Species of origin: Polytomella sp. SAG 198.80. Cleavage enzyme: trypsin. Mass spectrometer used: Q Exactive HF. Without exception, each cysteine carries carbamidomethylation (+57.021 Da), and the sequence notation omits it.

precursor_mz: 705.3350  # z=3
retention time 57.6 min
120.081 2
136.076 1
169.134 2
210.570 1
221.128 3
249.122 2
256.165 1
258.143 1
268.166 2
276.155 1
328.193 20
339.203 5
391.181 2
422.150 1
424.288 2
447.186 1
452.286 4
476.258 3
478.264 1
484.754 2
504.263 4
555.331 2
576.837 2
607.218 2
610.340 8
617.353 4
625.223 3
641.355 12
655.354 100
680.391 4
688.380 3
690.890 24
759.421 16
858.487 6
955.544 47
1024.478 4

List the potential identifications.
TFTDCFNCLPVAALIDEK (firm)

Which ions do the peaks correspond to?
y2 at 276.16, y3 at 391.18, y4 at 504.26, y5 at 617.35, y6 at 688.38, y7 at 759.42, y8 at 858.49, y9 at 955.54, b2 at 249.12, b5 at 625.22, y2-H2O at 258.14, b4-H2O at 447.19, b5-H2O at 607.22, a2 at 221.13, int(AAL) at 256.17, int(PVA) at 268.17, int(PVAA) at 339.20, int(CFN) at 422.15, int(PVAAL) at 452.29, immonium F at 120.08

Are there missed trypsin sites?
Missed cleavages: none.

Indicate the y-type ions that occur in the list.
y2, y3, y4, y5, y6, y7, y8 and y9.

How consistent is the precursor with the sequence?
The computed m/z is 705.3359; the error is therefore -1.3 ppm.

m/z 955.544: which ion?
The annotation at m/z 955.544 is y9, which stands for the last 9 residues (PVAALIDEK), charge 1+.